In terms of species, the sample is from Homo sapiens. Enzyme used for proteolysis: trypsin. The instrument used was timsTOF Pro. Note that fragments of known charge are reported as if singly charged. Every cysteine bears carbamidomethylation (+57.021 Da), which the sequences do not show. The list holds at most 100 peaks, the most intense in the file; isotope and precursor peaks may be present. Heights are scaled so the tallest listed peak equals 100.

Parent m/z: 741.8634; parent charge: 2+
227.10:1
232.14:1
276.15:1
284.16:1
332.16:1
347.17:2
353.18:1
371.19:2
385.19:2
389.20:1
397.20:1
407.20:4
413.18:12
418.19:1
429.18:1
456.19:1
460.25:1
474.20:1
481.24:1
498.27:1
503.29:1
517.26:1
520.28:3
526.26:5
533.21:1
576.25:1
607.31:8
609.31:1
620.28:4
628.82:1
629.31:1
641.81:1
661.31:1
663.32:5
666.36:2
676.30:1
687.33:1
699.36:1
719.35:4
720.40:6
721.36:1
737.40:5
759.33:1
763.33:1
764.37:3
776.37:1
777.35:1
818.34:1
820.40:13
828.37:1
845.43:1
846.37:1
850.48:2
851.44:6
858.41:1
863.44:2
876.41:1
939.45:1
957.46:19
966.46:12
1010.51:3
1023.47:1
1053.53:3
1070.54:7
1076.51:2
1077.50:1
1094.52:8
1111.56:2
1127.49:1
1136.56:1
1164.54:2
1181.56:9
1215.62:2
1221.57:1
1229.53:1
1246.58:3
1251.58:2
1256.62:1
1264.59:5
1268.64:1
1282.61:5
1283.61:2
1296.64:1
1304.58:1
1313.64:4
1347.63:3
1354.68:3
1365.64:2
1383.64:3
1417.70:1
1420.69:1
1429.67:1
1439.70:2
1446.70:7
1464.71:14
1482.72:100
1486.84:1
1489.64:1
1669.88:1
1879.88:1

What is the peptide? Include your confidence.
VTTSQDMLSIMEK (confident)

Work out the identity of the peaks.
{"276.15": "y2", "407.20": "y3", "520.28": "y4", "607.31": "y5", "720.40": "y6", "851.44": "y7", "966.46": "y8", "1094.52": "y9", "1181.56": "y10", "1282.61": "y11", "641.81": "y11++", "1383.64": "y12", "389.20": "b4", "517.26": "b5", "763.33": "b7", "876.41": "b8", "1076.51": "y9-H2O", "1164.54": "y10-NH3", "1264.59": "y11-H2O", "1365.64": "y12-H2O", "284.16": "b3-H2O", "371.19": "b4-H2O", "858.41": "b8-H2O", "1482.72": "precursor", "332.16": "int MLS", "418.19": "int TTSQ", "1077.50": "y9-H2O isotope", "1283.61": "y11 isotope"}

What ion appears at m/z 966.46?
That's y8 at m/z 966.46, in other words the last 8 residues (DMLSIMEK), charge 1+.